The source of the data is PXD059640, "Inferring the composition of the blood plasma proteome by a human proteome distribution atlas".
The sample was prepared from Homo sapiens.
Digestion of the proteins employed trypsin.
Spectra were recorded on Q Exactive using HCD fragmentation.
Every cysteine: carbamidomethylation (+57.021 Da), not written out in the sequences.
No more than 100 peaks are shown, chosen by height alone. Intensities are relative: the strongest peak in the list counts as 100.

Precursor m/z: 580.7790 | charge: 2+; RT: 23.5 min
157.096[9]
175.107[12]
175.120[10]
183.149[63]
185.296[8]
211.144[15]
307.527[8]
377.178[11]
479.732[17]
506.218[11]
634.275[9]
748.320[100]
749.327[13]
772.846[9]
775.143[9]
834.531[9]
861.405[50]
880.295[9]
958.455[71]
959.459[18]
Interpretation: TTPLNQESDR
ID confidence: firm, 99%
Mods: none
Chemical formula: C46H77N15O20
Theoretical neutral mass: 1159.5469 Da
Error: -3.0 ppm
Share of listed intensity explained: 87%
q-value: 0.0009
Protein match: Exportin-7 (XPO7, Q9UIA9)
Species: Homo sapiens
Residues whose order the peaks leave open: S8-D9
Ion assignments: 175.107 -> a(2), 175.120 -> y(1), 183.149 -> PL-CO internal, 211.144 -> PL internal, 377.178 -> y(3), 479.732 -> y(8)++, 506.218 -> y(4), 634.275 -> y(5), 748.320 -> y(6), 749.327 -> y(6) M+1, 861.405 -> y(7), 958.455 -> y(8), 959.459 -> y(8) M+1